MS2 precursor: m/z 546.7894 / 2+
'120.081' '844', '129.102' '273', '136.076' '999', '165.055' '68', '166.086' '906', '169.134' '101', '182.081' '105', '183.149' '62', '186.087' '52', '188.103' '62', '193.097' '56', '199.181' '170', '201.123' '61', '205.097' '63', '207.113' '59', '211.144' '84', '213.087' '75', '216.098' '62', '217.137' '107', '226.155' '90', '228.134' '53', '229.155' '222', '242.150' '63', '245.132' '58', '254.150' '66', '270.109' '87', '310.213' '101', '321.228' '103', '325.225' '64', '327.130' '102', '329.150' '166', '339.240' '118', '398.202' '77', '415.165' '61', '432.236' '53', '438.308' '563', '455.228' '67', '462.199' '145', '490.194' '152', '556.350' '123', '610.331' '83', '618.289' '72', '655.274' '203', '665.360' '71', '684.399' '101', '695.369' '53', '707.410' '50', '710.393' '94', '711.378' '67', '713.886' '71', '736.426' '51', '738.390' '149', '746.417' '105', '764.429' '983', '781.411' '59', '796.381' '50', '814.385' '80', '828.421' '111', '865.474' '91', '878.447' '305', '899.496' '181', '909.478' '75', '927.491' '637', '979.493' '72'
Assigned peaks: y(1) 166.086, y(2) 329.150, y(6) 655.274, b(2) 226.155, b(3) 339.240, b(4) 438.308, b(7) 707.410, b(8) 764.429, b(9) 927.491, b(3)-18 321.228, b(8)-18 746.417, b(9)-18 909.478, a(9) 899.496, PI-28 internal 183.149, PI internal 211.144, PD internal 213.087, PDG internal 270.109, PIV internal 310.213, PDGG internal 327.130, PDGGY internal 490.194, Imm-F 120.081, Imm-Y 136.076
Top hit: KPIVPDGGYF
Assignment confidence: 0.99
Elemental formula: C53H77N11O14
Mass error: -0.8 ppm
Cleavages seen: 6 of 9
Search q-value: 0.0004
Species: Homo sapiens

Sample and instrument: Source species: Homo sapiens. The proteins underwent chymotrypsin digestion. Instrument: Orbitrap Eclipse (fragmentation by HCD).